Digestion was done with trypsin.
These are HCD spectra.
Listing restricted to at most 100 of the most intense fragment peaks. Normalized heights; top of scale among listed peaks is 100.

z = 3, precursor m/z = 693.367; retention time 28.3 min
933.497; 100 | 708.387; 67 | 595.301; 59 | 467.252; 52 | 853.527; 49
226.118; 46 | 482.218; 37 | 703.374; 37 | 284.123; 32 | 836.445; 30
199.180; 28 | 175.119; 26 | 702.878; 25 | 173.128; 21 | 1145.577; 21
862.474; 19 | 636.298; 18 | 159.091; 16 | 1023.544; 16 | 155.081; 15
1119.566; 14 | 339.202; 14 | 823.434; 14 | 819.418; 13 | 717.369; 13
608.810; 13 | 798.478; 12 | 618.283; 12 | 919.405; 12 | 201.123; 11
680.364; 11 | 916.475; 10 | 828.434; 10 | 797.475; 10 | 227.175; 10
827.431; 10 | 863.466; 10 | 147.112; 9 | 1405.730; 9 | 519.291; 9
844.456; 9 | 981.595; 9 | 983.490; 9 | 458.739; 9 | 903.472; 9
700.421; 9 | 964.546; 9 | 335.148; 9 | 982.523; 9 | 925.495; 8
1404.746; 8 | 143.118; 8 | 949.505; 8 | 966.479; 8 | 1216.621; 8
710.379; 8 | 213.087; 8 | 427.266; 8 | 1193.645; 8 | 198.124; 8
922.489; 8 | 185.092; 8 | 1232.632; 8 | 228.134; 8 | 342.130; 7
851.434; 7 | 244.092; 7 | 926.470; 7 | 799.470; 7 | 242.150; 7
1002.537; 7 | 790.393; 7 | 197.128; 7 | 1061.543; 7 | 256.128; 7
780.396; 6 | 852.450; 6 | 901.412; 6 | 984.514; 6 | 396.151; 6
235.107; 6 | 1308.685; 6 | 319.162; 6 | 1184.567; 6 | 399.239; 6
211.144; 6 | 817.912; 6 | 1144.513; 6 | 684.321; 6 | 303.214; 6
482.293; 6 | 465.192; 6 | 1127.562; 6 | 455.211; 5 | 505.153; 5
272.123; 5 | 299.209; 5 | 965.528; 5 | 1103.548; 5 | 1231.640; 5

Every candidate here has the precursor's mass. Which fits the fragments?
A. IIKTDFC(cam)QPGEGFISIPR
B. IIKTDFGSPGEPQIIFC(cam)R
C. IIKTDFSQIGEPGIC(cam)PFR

B - IIKTDFGSPGEPQIIFC(cam)R. Counting the matched b and y ions gives 4 for A, 14 for B and 7 for C.

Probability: 90%
Peaks accounted for: 175.119 -> y1, 335.148 -> y2, 482.218 -> y3, 595.301 -> y4, 708.387 -> y5, 836.445 -> y6, 933.497 -> y7, 467.252 -> y7^2, 1119.566 -> y9, 1216.621 -> y10, 608.810 -> y10^2, 227.175 -> b2, 862.474 -> b8, 1145.577 -> b11, 465.192 -> y3-NH3, 819.418 -> y6-NH3, 916.475 -> y7-NH3, 458.739 -> y7-NH3^2, 844.456 -> b8-H2O, 1127.562 -> b11-H2O, 863.466 -> b16-H2O^2, 199.180 -> a2, 155.081 -> internal-PG, 185.092 -> internal-SP, 198.124 -> internal-PQ-CO, 226.118 -> internal-PQ, 242.150 -> internal-QI, 284.123 -> internal-PGE, 339.202 -> internal-PQI